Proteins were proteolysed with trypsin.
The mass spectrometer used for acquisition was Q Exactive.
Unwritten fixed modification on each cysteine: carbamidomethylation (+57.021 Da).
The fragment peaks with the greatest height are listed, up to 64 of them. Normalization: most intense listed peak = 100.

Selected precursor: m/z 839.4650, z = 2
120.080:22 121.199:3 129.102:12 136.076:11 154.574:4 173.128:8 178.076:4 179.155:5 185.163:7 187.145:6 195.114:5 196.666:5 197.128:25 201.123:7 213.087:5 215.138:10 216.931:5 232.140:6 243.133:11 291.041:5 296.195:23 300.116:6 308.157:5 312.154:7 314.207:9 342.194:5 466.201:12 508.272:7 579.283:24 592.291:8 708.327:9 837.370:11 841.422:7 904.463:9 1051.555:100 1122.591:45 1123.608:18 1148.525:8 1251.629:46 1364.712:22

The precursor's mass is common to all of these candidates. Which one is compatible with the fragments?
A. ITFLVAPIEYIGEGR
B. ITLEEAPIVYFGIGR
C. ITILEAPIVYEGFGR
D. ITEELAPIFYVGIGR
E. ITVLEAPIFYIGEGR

E (ITVLEAPIFYIGEGR). Ion types: b and y; matched: 2 for A, 2 for B, 2 for C, 2 for D and 8 for E.

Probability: 99%
Assigned peaks: {"y_2": 232.140, "y_7": 841.422, "y_9": 1051.555, "y_10": 1122.591, "y_11": 1251.629, "y_12": 1364.712, "b_2": 215.138, "b_3": 314.207, "b_2-18": 197.128, "b_3-18": 296.195, "a_2": 187.145, "internal-TV-28": 173.128, "internal-TV": 201.123, "internal-LE": 243.133, "F immonium": 120.080, "Y immonium": 136.076}